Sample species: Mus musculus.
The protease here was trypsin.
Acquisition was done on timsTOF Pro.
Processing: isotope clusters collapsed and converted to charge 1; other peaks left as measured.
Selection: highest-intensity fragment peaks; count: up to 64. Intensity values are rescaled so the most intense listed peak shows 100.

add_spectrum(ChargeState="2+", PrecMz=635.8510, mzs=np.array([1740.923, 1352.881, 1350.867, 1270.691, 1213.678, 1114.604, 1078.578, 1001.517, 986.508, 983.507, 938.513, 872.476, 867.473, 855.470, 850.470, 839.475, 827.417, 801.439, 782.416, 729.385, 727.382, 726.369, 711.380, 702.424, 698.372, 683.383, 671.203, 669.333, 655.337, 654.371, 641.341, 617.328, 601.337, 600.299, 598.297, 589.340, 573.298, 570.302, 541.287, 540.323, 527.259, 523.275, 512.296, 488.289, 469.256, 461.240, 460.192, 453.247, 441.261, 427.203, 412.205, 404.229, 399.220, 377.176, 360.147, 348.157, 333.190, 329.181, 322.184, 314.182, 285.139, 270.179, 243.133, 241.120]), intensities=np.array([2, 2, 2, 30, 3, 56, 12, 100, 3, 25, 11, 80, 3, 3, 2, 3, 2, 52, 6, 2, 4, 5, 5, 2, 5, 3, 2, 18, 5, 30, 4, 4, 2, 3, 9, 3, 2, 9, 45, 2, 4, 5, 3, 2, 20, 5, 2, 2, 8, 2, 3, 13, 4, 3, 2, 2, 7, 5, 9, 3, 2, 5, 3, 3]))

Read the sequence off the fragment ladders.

Precursor at m/z 635.8510 and 2+, hence neutral mass 1269.687 Da.

Take water plus a proton (19.018) as the start and read the y series from the C-terminus:
y2 333.190: +314.172 = a gap consistent with K + W
y3 404.229: +71.039 = A
y4 541.287: +137.058 = H
y5 654.371: +113.084 = L/I
y6 801.439: +147.068 = F
y7 872.476: +71.037 = A
y8 1001.517: +129.041 = E
y9 1114.604: +113.087 = L/I
y10 1213.678: +99.074 = V
Gap between the last y ion and the whole peptide (MH+): 57.02 = G

Starting from a proton (1.007), the b series reads from the N-terminus:
b? 270.179: +269.172 = a gap consistent with L/I + R
b? 399.220: +129.041 = E
b? 617.328: +218.108 = a gap consistent with A + F
b? 867.473: +250.145 = a gap consistent with H + L/I
b? 938.513: +71.040 = A
From the final b ion to the whole peptide (MH+ minus water): 314.17 = a gap consistent with K + W

Partial sequence: GVLEAFLHA{314.172}. Leu and Ile weigh the same, so both are written L.

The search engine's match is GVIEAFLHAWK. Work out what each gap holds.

314.172 = WK (calculated 314.174)
Total: 1269.687 Da calculated, 1269.687 Da from the precursor.

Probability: 0.99
Interpreted peaks:
- y2 +WK, 333.190
- y3 +A, 404.229
- y4 +H, 541.287
- y5 +L, 654.371
- y6 +F, 801.439
- y7 +A, 872.476
- y8 +E, 1001.517
- y9 +I, 1114.604
- y10 +V, 1213.678
- b3 +GVI, 270.179
- b4 +E, 399.220
- b6 +AF, 617.328
- b8 +LH, 867.473
- b9 +A, 938.513
- y4-H2O, 523.275
- y8-H2O, 983.507
- a8, 839.475
- precursor, 1270.691
- IE internal, 243.133
- LHA internal, 322.184
- EAF internal, 348.157
- IEAF internal, 461.240
- AFLH internal, 469.256